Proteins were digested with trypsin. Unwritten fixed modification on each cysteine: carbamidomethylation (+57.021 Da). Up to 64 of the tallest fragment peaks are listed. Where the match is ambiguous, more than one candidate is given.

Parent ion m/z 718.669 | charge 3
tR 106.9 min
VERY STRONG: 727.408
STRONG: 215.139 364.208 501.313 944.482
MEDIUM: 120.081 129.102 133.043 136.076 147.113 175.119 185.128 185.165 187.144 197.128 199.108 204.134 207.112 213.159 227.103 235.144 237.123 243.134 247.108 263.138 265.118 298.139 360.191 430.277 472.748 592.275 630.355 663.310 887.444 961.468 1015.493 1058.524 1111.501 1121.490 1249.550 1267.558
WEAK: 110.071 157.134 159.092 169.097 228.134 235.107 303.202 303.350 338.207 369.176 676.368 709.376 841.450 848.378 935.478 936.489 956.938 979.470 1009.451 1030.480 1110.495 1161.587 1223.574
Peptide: EILEEHS[Formyl]LCAGCPEAAALR, probability 85%
Modified residues: formylation on S7 | Intensity explained: 54% | Cleavages seen: 9 of 18 | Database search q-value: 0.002
Peak annotations: 110.071 [Imm-H], 133.043 [Imm-C(cam)], 157.134 [internal AL-CO], 175.119 [y1], 185.128 [internal AL], 199.108 [internal PE-CO], 215.139 [a2], 227.103 [internal PE], 243.134 [b2], 298.139 [internal PEA], 338.207 [b3-H2O], 364.208 [y7++], 369.176 [internal PEAA], 430.277 [y4], 501.313 [y5], 630.355 [y6], 727.408 [y7], 848.378 [b7-H2O], 887.444 [y8], 961.468 [b8-H2O], 979.470 [b8], 1015.493 [y10], 1121.490 [b9-H2O], 1249.550 [b11-H2O], 1267.558 [b11]